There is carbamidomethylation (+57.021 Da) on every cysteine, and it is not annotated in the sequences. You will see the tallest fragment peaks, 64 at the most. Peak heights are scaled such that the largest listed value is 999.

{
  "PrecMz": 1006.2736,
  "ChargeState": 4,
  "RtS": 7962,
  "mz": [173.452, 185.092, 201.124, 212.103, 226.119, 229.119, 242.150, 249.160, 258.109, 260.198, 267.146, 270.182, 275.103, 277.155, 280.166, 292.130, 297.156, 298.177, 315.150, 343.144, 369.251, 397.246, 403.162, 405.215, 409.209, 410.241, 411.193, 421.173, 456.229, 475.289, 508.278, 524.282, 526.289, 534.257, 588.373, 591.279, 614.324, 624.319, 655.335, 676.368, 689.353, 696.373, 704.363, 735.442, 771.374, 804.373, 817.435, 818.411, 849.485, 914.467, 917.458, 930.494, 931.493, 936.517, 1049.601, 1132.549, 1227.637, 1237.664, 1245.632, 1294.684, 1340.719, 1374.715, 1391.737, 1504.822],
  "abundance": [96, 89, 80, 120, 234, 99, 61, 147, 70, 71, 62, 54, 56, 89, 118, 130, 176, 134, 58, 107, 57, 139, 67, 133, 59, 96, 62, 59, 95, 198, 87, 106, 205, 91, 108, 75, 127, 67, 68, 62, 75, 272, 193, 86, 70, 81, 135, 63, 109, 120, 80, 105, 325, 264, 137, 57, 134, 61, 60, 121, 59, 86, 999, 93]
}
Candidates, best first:
1. YLQEGILNPQALMTEPSIVEYQLPGGMLSNFLSQLK (confidence 99%)
Chemical formula: C182H289N43O55S2
Calculated monoisotopic mass: 4021.0581 Da
Precursor mass error: +1.8 ppm
Species: Fusobacterium nucleatum
Precursor neutral mass: 4021.065 Da
Annotation:
m/z 260.198: y2
m/z 475.289: y4
m/z 588.373: y5
m/z 735.442: y6
m/z 849.485: y7
m/z 936.517: y8
m/z 1049.601: y9
m/z 1237.664: y11
m/z 1294.684: y12
m/z 1391.737: y13
m/z 696.373: y13^2
m/z 1504.822: y14
m/z 277.155: b2
m/z 405.215: b3
m/z 534.257: b4
m/z 591.279: b5
m/z 704.363: b6
m/z 931.493: b8
m/z 1227.637: b11
m/z 1340.719: b12
m/z 1374.715: y13-17
m/z 914.467: b8-17
m/z 249.160: a2
m/z 676.368: a6
m/z 185.092: internal PS
m/z 201.124: internal SI
m/z 212.103: internal NP
m/z 226.119: internal PQ
m/z 229.119: internal VE
m/z 242.150: internal LQ
m/z 258.109: internal QE
m/z 280.166: internal PSI-18
m/z 292.130: internal YQ
m/z 297.156: internal PQA
m/z 298.177: internal PSI
m/z 343.144: internal PGGM
m/z 397.246: internal PSIV
m/z 403.162: internal EYQ-18
m/z 410.241: internal PQAL
m/z 421.173: internal EYQ
m/z 456.229: internal PGGML
m/z 526.289: internal PSIVE
m/z 689.353: internal PSIVEY

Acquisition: The sample was obtained from Fusobacterium nucleatum subsp. nucleatum ATCC 23726. Sample conditions: strain: ATCC 23726; material: cells; genome: NZ_CP028109.1. Digestion protease: trypsin. Mass spectrometer: Orbitrap Fusion. Fragmentation method: HCD.